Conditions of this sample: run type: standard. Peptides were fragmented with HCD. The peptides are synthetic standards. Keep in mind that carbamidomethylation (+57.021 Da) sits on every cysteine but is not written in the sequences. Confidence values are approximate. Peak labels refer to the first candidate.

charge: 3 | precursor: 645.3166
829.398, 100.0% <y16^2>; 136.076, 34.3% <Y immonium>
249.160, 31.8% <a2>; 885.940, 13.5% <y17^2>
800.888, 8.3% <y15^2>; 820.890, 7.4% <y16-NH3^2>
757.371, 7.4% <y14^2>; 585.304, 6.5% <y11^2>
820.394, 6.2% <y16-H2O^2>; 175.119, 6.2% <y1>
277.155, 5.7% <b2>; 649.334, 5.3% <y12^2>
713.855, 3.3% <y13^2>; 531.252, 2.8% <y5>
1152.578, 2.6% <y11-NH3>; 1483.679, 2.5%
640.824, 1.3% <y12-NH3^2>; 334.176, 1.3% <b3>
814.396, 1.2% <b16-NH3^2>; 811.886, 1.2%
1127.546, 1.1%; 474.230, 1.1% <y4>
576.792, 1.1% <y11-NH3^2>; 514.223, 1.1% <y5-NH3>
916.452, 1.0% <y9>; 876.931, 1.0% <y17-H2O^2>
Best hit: YLGSSEQPRANSLGPSDR
Certainty: secure, 99%
Modified residues: none
Molecular formula: C80H128N26O30
Theoretical neutral mass: 1932.9290 Da
Precursor mass error: -0.5 ppm
Intensity explained: 98%
Backbone bonds with an ion: 11 of 17
Order not shown by the fragments: P8-R9, A10-L13, P15-D17